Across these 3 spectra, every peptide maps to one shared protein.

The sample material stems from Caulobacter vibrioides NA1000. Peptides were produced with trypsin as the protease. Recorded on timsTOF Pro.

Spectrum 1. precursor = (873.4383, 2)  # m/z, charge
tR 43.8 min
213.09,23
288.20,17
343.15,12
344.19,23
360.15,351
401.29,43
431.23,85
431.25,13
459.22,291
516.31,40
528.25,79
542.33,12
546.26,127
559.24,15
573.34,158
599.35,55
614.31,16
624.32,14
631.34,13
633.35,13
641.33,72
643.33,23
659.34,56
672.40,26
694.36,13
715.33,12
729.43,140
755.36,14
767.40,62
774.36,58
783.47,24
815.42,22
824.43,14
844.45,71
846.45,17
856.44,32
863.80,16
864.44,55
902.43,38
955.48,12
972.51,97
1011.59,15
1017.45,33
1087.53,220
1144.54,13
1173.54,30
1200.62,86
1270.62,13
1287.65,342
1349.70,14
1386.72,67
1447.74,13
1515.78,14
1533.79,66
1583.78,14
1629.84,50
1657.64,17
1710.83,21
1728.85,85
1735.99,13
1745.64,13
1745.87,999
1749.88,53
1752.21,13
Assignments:
| m/z | ion |
|---|---|
| 288.20 | y2 |
| 401.29 | y3 |
| 516.31 | y4 |
| 573.34 | y5 |
| 729.43 | y7 |
| 844.45 | y8 |
| 972.51 | y9 |
| 1087.53 | y10 |
| 1200.62 | y11 |
| 1287.65 | y12 |
| 1386.72 | y13 |
| 1533.79 | y14 |
| 767.40 | y14^2 |
| 213.09 | b2 |
| 360.15 | b3 |
| 459.22 | b4 |
| 546.26 | b5 |
| 659.34 | b6 |
| 774.36 | b7 |
| 902.43 | b8 |
| 1017.45 | b9 |
| 1173.54 | b11 |
| 955.48 | y9-NH3 |
| 1270.62 | y12-NH3 |
| 1515.78 | y14-H2O |
| 528.25 | b5-H2O |
| 641.33 | b6-H2O |
| 431.23 | a4 |
| 631.34 | a6 |
| 864.44 | prec-H2O^2 |
| 1745.87 | prec |
Top hit: DPFVSLDQDGVGDLIR
Reliability: confident

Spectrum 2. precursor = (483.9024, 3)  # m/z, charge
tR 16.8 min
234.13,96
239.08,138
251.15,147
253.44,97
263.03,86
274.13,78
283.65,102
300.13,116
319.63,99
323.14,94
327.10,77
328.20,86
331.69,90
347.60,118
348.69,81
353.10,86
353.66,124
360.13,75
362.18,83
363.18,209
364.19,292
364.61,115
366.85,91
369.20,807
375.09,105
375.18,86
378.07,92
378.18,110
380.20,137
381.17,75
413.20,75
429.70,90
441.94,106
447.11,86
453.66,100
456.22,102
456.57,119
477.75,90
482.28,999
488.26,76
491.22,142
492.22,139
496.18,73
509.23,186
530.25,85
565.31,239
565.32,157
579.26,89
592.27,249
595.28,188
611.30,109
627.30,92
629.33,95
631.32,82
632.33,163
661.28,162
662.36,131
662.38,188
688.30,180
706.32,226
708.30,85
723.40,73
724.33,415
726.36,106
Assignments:
| m/z | ion |
|---|---|
| 369.20 | y3 |
| 482.28 | y4 |
| 629.33 | y5 |
| 726.36 | y6 |
| 380.20 | b3 |
| 509.23 | b4 |
| 724.33 | b6 |
| 565.32 | y5-CH4SO |
| 595.28 | y10-H2O^2 |
| 362.18 | b3-H2O |
| 491.22 | b4-H2O |
| 592.27 | b5-H2O |
| 706.32 | b6-H2O |
| 353.66 | b6-H2O^2 |
Top hit: ELHETNPM(ox)LGHR
Reliability: confident

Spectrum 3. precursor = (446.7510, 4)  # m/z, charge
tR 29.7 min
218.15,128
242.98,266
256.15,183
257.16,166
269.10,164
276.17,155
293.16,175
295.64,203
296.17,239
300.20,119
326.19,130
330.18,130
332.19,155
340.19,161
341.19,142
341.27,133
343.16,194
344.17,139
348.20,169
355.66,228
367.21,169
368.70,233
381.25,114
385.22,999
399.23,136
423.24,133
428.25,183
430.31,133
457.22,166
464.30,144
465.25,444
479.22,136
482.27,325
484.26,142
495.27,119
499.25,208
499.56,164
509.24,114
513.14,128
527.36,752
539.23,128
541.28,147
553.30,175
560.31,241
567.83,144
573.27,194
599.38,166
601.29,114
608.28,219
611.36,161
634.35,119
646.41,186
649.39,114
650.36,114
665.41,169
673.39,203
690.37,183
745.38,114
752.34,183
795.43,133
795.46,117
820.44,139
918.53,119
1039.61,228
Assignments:
| m/z | ion |
|---|---|
| 218.15 | y2 |
| 430.31 | y4 |
| 527.36 | y5 |
| 795.46 | y7 |
| 567.83 | y10^2 |
| 257.16 | b3 |
| 385.22 | b4 |
| 482.27 | b5 |
| 650.36 | b7 |
| 495.27 | b10^2 |
| 367.21 | b4-H2O |
| 465.25 | b5-NH3 |
| 340.19 | internal-PEI |
| 381.25 | internal-PLVA |
| 608.28 | internal-PEIMH |
Top hit: AGKQPPAPEIMHPLVAK
Reliability: confident

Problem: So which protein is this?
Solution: Pyruvate, phosphate dikinase (CCNA_01538, A0A0H3C7L8).

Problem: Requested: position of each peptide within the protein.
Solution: ELHETNPMLGHR (674-685), AGKQPPAPEIMHPLVAK (714-730), DPFVSLDQDGVGDLIR (818-833).

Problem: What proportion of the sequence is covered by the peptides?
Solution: The coverage comes to 45 of 896 residues, or 5%.